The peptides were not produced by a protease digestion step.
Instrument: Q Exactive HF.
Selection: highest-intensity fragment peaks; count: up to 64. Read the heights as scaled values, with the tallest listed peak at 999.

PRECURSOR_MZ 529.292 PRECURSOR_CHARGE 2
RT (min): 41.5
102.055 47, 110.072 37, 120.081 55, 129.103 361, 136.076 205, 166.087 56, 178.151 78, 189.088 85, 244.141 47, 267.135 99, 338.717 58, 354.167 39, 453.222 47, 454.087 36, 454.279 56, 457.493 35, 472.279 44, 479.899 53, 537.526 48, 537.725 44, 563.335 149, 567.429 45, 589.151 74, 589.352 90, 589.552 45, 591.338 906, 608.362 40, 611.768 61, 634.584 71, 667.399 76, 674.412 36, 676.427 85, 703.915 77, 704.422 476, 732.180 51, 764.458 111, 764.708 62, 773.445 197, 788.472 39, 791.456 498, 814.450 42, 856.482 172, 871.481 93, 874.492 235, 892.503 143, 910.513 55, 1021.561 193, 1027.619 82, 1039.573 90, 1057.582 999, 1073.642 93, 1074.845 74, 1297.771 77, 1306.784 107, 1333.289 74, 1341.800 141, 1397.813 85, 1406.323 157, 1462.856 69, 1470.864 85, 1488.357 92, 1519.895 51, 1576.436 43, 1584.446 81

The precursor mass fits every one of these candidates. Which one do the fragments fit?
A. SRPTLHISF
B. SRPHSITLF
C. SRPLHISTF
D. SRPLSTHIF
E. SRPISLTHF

Answer C: SRPLHISTF.

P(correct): 99%
Explained peaks: 1057.582: prec, 591.338: b5, 791.456: b7, 704.422: b6, 874.492: b8-18, 773.445: b7-18, 892.503: b8, 267.135: y2, 676.427: a6, 166.087: y1, 454.279: b4, 120.081: imm. F, 244.141: b2, 814.450: y7, 354.167: y3, 110.072: imm. H